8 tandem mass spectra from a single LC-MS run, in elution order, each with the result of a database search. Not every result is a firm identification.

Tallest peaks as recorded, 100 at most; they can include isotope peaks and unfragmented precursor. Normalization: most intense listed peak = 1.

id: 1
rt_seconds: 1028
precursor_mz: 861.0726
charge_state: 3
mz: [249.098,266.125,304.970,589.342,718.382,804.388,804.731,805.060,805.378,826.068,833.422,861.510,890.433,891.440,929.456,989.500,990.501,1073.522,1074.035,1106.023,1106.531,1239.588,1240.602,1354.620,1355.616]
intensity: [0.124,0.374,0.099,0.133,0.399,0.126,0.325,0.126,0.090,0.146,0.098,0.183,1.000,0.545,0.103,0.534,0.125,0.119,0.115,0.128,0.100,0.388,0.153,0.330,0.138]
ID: HQGVM[+15.9949]VGMGLKDC[+57.0215]YVGDEAQSKR (prob. 50%); else HQGVMVGM[+15.9949]GLKDC[+57.0215]YVGDEAQSKR (prob. 40%)
From protein: Actin (DPMN_090914, A0A9D4L0N4)
Species: Dreissena polymorpha
Neutral mass: 2580.196 Da
Identified fragments under the best match: b2-NH3 249.098, b2 266.125, y5 589.342, y6 718.382, y8 890.433, y8 isotope 891.440, y9 989.500, y9 isotope 990.501

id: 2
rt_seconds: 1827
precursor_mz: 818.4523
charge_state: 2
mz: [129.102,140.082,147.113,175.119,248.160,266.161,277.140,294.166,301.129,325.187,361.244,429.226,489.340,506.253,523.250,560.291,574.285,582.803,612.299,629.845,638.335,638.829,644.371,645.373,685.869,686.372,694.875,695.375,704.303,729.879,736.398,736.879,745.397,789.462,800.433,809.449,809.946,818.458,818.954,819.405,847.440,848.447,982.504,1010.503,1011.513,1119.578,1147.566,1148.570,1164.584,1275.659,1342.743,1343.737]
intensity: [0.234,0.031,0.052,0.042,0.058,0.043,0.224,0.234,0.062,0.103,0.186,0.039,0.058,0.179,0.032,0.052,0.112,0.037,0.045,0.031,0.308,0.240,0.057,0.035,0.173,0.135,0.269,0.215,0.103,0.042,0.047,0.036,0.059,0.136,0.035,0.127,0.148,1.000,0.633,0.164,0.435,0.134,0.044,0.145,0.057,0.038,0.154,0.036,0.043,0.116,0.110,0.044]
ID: HRPDLIDYHKLTK (prob. 99%)
From protein: F-actin cross-linking protein (DPMN_090261, A0A9D4KXE1)
Species: Dreissena polymorpha
Neutral mass: 1634.890 Da
Identified fragments: y1-H2O 129.102, y1 147.113, y2 248.160, int. HK 266.161, b2-NH3 277.140, b2 294.166, int. YH 301.129, y3 361.244, int. YHK 429.226, y4 489.340, b4 506.253, b9++ 574.285, b10++ 638.335, b11-H2O++ 685.869, b11-H2O++ isotope 686.372, b11++ 694.875, b11++ isotope 695.375, b12-H2O++ 736.398, b12-NH3++ 736.879, b12++ 745.397, y6 789.462, precursor-H2O++ 809.449, precursor-NH3++ 809.946, b7 847.440, b7 isotope 848.447, a8 982.504, b8 1010.503, b8 isotope 1011.513, b9 1147.566, b9 isotope 1148.570, b10 1275.659, y11 1342.743, y11 isotope 1343.737

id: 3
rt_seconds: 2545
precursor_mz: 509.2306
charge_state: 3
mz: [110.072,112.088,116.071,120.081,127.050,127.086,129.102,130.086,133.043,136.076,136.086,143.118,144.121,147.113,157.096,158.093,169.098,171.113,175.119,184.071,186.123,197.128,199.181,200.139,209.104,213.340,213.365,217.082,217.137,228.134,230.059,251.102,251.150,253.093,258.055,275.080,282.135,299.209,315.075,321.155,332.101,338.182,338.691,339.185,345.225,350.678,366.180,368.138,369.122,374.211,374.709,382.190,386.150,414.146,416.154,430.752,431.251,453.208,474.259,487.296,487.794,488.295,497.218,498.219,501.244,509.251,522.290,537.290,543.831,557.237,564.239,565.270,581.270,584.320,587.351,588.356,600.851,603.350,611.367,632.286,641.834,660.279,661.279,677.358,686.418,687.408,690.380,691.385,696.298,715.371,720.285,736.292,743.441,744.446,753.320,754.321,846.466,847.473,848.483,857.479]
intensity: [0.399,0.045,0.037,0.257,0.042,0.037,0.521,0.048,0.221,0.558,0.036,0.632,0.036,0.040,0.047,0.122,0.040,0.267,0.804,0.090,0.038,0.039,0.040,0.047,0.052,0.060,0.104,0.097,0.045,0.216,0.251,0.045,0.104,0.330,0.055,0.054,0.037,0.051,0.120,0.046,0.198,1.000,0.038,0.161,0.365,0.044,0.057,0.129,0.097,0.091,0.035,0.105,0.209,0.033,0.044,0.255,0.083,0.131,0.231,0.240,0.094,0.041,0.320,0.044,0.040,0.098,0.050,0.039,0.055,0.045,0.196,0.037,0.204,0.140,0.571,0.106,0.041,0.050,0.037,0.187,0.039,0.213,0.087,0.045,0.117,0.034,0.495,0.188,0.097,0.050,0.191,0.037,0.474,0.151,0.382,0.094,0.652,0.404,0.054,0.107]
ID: MLHDYIGDQDYR (prob. 99%)
From protein: Aminopeptidase (DPMN_188354, A0A9D4DQQ9)
Species: Dreissena polymorpha
Neutral mass: 1524.670 Da
Identified fragments: Imm-H 110.072, Imm-R-NH3 112.088, Imm-Y 136.076, y1-NH3 158.093, y1 175.119, a2 217.137, y4-H2O++ 282.135, y2-NH3 321.155, y2 338.182, y2 isotope 339.185, int. LHD 366.180, b3 382.190, int. HDY 416.154, y3 453.208, b4 497.218, b4 isotope 498.219, y4-NH3 564.239, y4 581.270, a5 632.286, b5 660.279, b5 isotope 661.279, y5 696.298, y6-NH3 736.292, y6 753.320, y6 isotope 754.321
Probable co-eluting peptide: C[+57.0215]NGVLEGIR (2+, m/z 509.26): b2 275.080, b3 332.101, y3 345.225, y5 587.351, y6 686.418, y7 743.441, y8 857.479

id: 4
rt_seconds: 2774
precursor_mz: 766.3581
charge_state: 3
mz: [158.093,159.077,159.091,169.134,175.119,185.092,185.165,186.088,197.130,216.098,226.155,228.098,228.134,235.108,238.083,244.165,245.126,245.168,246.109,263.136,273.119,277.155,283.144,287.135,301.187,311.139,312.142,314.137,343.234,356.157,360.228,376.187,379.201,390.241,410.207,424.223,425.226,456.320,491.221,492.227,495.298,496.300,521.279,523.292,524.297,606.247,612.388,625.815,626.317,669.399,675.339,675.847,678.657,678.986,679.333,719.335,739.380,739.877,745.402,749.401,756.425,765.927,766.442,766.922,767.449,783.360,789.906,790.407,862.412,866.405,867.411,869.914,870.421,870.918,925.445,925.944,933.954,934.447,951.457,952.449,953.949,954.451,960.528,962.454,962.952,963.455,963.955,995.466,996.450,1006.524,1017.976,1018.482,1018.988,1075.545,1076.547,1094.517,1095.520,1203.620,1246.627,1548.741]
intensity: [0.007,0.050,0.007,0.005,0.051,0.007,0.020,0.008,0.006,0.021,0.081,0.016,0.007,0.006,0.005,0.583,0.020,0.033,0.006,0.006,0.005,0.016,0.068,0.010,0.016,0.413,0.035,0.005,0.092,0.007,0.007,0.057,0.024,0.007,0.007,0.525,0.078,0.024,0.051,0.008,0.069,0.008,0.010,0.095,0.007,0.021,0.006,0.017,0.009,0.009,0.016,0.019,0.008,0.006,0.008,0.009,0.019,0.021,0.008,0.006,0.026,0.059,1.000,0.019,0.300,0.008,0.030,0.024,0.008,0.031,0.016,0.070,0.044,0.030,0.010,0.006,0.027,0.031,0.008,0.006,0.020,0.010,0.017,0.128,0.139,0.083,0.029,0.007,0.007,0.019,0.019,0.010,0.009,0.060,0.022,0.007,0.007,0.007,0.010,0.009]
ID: TGSQGQC[+57.0215]TQVRVEFIDDSNR (prob. 99%)
From protein: Small ribosomal subunit protein eS28 (DPMN_082089, A0A9D3Y9P8)
Species: Dreissena polymorpha
Neutral mass: 2296.052 Da
Identified fragments: y1-NH3 158.093, b2 159.077, y1 175.119, b3-H2O 228.098, b3 246.109, int. GSQ 273.119, b4-H2O 356.157, y3 376.187, y4 491.221, y4 isotope 492.227, y5 606.247, y10++ 625.815, y10++ isotope 626.317, y11++ 675.339, y6 719.335, y12++ 739.380, y12++ isotope 739.877, y13++ 789.906, y13++ isotope 790.407, y7 866.405, y7 isotope 867.411, y14++ 869.914, y14++ isotope 870.421, y14++ 2nd isotope 870.918, y15-NH3++ 925.445, y15-NH3++ isotope 925.944, y15++ 933.954, b17-H2O++ 952.449, y16-NH3++ 953.949, y16-NH3++ isotope 954.451, y16++ 962.454, y16++ isotope 962.952, y16++ 2nd isotope 963.455, y16++ 3rd isotope 963.955, b18-NH3++ 996.450, y17-NH3++ 1017.976, y17-NH3++ isotope 1018.482, y17-NH3++ 2nd isotope 1018.988, y9 1094.517, y9 isotope 1095.520

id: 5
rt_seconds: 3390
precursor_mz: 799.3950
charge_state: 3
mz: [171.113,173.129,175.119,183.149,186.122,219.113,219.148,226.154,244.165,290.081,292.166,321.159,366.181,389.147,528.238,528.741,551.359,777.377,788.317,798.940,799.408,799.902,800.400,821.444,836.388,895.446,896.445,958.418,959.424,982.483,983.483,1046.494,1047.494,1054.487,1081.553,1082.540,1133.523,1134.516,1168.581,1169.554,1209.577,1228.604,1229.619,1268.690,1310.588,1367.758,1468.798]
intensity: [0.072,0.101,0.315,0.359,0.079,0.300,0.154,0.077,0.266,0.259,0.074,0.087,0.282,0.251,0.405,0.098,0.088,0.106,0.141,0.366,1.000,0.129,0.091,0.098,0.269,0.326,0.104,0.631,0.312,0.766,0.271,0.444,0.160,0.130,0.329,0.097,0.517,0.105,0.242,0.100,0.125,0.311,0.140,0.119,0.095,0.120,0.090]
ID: GIC[+57.0215]FHSQQPLFVSGGDDYKIK (prob. 90%)
From protein: Coatomer subunit alpha (DPMN_160863, A0A9D4ENX9)
Species: Dreissena polymorpha
Neutral mass: 2395.163 Da
Identified fragments: b2 171.113, b9++ 528.238, b9++ isotope 528.741, y4 551.359, y8 895.446, y8 isotope 896.445, b8 958.418, b8 isotope 959.424, y9 982.483, y9 isotope 983.483, y10 1081.553, y11 1228.604

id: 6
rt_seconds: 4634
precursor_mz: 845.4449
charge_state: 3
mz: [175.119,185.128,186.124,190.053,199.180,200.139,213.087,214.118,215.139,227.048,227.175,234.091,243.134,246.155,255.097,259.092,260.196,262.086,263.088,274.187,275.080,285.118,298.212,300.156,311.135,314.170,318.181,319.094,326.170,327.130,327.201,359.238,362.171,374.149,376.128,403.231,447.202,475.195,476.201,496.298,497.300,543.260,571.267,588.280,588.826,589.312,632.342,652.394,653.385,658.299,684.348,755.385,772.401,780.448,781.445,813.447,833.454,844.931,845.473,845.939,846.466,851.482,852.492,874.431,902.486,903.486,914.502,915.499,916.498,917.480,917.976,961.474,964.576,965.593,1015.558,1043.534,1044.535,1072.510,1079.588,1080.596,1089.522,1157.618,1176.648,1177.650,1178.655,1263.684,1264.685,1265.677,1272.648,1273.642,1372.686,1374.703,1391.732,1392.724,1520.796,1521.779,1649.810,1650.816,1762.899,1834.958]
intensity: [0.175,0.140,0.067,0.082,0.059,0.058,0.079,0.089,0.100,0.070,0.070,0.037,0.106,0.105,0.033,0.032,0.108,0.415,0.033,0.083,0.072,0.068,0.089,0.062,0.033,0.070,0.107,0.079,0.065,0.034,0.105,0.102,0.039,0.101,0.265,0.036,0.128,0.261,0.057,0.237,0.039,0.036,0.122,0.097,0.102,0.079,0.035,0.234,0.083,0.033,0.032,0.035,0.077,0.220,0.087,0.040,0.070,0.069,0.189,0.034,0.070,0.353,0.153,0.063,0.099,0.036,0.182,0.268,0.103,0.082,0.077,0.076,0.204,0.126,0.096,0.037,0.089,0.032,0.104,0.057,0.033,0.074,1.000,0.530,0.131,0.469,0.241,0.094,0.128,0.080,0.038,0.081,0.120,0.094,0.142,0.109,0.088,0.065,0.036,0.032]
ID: TC[+57.0215]NVLIALEEQSPDIAQGVHLAR (prob. 90%)
From protein: S-adenosylmethionine synthase (DPMN_024154, A0A9D4RC16)
Species: Dreissena polymorpha
Neutral mass: 2533.313 Da
Identified fragments: y1 175.119, int. IA 185.128, int. NV-CO 186.124, int. LI-CO 199.180, int. PD 213.087, int. NV 214.118, int. LE-CO 215.139, int. LI 227.175, a2 234.091, int. LE 243.134, y2 246.155, int. EE 259.092, b2 262.086, b2 isotope 263.088, int. C[+57.0215]N 275.080, int. LIA 298.212, int. DIA 300.156, int. ALE 314.170, y6-NH3++ 318.181, int. PDI 326.170, int. NVL 327.201, y3 359.238, int. C[+57.0215]NV 374.149, b3 376.128, a4 447.202, b4 475.195, b4 isotope 476.201, y4 496.298, y4 isotope 497.300, b5 588.280, y11++ 588.826, y12++ 632.342, y6 652.394, b6-NH3 684.348, b7-NH3 755.385, b7 772.401, y7 780.448, y7 isotope 781.445, y8 851.482, y8 isotope 852.492, y17++ 917.480, y17++ isotope 917.976, y9 964.576, y10 1079.588, y10 isotope 1080.596, y11 1176.648, y11 isotope 1177.650, y11 2nd isotope 1178.655, y12 1263.684, y12 isotope 1264.685, y13-NH3 1374.703, y13 1391.732, y13 isotope 1392.724, y14 1520.796, y15 1649.810, y15 isotope 1650.816, y16 1762.899

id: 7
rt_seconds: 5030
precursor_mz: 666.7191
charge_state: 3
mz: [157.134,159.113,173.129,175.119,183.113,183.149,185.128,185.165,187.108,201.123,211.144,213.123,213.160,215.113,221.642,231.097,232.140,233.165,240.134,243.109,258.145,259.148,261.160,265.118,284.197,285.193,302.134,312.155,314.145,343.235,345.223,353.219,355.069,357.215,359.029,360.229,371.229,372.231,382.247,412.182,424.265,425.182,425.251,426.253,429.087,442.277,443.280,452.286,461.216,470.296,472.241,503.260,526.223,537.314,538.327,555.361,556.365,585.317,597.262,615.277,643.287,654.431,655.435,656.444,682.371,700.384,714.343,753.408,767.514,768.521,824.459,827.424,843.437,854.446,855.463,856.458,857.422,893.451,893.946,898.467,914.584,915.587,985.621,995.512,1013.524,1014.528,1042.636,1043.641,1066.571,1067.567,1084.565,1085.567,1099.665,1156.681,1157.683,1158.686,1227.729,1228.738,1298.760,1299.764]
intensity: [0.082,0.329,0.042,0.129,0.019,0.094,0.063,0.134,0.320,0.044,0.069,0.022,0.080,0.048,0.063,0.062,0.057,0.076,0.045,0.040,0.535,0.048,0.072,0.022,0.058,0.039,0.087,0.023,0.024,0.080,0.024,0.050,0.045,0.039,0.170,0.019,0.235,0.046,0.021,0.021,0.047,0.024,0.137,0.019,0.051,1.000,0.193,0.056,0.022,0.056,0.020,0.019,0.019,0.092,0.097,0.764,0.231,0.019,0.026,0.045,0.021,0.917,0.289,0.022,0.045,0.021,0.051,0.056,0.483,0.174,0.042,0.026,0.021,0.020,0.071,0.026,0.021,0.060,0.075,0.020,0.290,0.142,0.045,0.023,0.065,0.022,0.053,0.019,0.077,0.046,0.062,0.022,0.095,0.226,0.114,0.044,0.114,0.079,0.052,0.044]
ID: SVAIVTEAAGGGAFLVLPLGR (prob. 99%)
From protein: Coronin (DPMN_178952, A0A9D4EDQ1)
Species: Dreissena polymorpha
Neutral mass: 1997.135 Da
Identified fragments: int. AI-CO 157.134, a2 159.113, int. VT-CO 173.129, y1 175.119, int. VT-H2O 183.113, int. LP-CO 183.149, int. AI 185.128, int. IV-CO 185.165, b2 187.108, int. VT 201.123, int. LP 211.144, int. IV 213.160, y2-NH3 215.113, y4++ 221.642, int. TE 231.097, y2 232.140, int. FL-CO 233.165, b3-H2O 240.134, int. AGGG 243.109, b3 258.145, b3 isotope 259.148, int. FL 261.160, int. VAI 284.197, int. TEA 302.134, a4 343.235, y3 345.223, b4-H2O 353.219, int. FLV 360.229, b4 371.229, b4 isotope 372.231, y4-H2O 424.265, y4-NH3 425.251, y4-NH3 isotope 426.253, y4 442.277, y4 isotope 443.280, b5-H2O 452.286, b5 470.296, y5 555.361, y5 isotope 556.365, y6 654.431, y6 isotope 655.435, y6 2nd isotope 656.444, b7-H2O 682.371, b7 700.384, b8-H2O 753.408, y7 767.514, y7 isotope 768.521, b9-H2O 824.459, y8 914.584, y8 isotope 915.587, y9 985.621, b12-H2O 995.512, b12 1013.524, b12 isotope 1014.528, y10 1042.636, y10 isotope 1043.641, b13 1084.565, b13 isotope 1085.567, y11 1099.665, y12 1156.681, y12 isotope 1157.683, y12 2nd isotope 1158.686, y13 1227.729, y13 isotope 1228.738, y14 1298.760, y14 isotope 1299.764

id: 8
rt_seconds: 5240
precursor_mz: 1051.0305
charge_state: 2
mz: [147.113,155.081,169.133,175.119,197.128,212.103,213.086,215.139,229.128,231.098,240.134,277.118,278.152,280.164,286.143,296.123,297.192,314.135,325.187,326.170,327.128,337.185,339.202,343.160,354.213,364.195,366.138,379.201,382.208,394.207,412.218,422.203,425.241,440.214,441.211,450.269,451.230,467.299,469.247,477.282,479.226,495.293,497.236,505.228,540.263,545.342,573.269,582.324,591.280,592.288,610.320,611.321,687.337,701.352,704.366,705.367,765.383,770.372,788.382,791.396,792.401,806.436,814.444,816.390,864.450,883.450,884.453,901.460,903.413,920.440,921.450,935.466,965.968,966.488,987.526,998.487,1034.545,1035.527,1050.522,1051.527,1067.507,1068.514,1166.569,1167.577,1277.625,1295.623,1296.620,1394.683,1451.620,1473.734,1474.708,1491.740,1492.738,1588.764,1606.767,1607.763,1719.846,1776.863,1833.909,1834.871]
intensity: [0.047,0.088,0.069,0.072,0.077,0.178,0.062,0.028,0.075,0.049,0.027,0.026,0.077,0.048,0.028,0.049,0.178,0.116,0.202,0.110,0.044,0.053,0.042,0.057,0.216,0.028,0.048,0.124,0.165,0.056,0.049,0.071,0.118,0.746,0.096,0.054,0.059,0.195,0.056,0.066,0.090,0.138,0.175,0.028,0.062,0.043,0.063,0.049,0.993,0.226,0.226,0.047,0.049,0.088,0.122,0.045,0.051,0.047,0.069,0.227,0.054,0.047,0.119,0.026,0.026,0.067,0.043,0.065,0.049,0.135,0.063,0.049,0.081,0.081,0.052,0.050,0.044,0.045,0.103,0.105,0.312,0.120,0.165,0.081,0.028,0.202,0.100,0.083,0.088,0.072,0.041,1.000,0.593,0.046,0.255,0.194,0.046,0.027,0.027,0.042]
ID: LGPGGLDPVEVFESLPDTMK (prob. 99%)
From protein: Hsp90 co-chaperone Cdc37 (DPMN_043865, A0A9D4D1X2)
Species: Dreissena polymorpha
Neutral mass: 2100.046 Da
Identified fragments: y1 147.113, int. GP 155.081, int. PV-CO 169.133, int. PV 197.128, int. GPG 212.103, int. DP 213.086, int. FE 277.118, y2 278.152, int. PDT-H2O 296.123, a4 297.192, int. PDT 314.135, b4 325.187, int. LDP 326.170, int. GGLD 343.160, a5 354.213, b5-H2O 364.195, y3 379.201, b5 382.208, int. LDPV 425.241, int. PGGLD 440.214, a6 467.299, b6-H2O 477.282, b6 495.293, int. EVFE 505.228, y5-H2O 573.269, a7 582.324, y5 591.280, y5 isotope 592.288, b7 610.320, b7 isotope 611.321, y6-NH3 687.337, int. PVEVFE 701.352, y6 704.366, y6 isotope 705.367, y7 791.396, y7 isotope 792.401, b9 806.436, y8-NH3 903.413, y8 920.440, y8 isotope 921.450, y18++ 965.968, b11 1034.545, y9 1067.507, y9 isotope 1068.514, y10 1166.569, y10 isotope 1167.577, y11 1295.623, y11 isotope 1296.620, y12 1394.683, y13-H2O 1473.734, y13-NH3 1474.708, y13 1491.740, y13 isotope 1492.738, y14-H2O 1588.764, y14 1606.767, y14 isotope 1607.763, y15 1719.846, y16 1776.863, y17 1833.909

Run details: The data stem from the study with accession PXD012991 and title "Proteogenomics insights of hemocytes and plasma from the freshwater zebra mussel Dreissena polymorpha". The sample analysed here came from Dreissena polymorpha. Proteogenomic study of zebra mussel hemolymph combining RNA-seq-derived protein databases with shotgun proteomics to discover immune proteins in hemocytes and plasma. Four hemolymph-derived protein samples were analysed. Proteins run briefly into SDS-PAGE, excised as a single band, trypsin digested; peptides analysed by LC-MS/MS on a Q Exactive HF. Proteolysis: trypsin.